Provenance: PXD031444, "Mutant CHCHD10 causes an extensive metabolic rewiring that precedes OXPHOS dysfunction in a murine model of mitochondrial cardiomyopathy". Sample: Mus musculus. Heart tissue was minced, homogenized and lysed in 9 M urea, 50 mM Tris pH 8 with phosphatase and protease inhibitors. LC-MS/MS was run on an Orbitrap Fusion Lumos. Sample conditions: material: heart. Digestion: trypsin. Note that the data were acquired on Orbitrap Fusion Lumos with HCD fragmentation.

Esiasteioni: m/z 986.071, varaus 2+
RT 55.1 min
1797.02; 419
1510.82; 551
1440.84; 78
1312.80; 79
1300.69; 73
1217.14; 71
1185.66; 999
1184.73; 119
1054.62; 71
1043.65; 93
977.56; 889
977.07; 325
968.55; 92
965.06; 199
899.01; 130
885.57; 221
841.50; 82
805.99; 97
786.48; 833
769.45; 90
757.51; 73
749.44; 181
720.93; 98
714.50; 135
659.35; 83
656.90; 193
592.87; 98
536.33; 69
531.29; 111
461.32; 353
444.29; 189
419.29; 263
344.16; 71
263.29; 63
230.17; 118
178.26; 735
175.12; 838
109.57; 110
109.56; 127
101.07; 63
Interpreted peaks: 1185.66: y11, 977.56: precursor-NH3++, 175.12: y1, 786.48: b4, 1510.82: y14, 1797.02: b14, 461.32: b1, 977.07: precursor-H2O++, 656.90: b9++, 749.44: b11++, 899.01: b14++, 1184.73: b8, 531.29: y5, 592.87: b8++, 720.93: b10++, 805.99: b12++, 769.45: b4-NH3, 659.35: y6, 841.50: b13++, 1312.80: b9, 1440.84: b10, 1300.69: y12, 344.16: y3-NH3, 1054.62: b7-NH3, 536.33: b7++, 101.07: Q immonium
Likeliest peptide: [TMTpro]-RPLDSVVLQQGLADR
Reliability: high
Competing matches: none
Modified residues: a TMTpro tag on the N-terminus | Molecular formula: C79[13C]7H148N24[15N]2O26 | Explained intensity: 74% | Protein match: Mitochondrial chaperone BCS1 (Bcs1l, Q9CZP5) | Organism: Mus musculus | Order taken from the database: P2-L3, S5-V7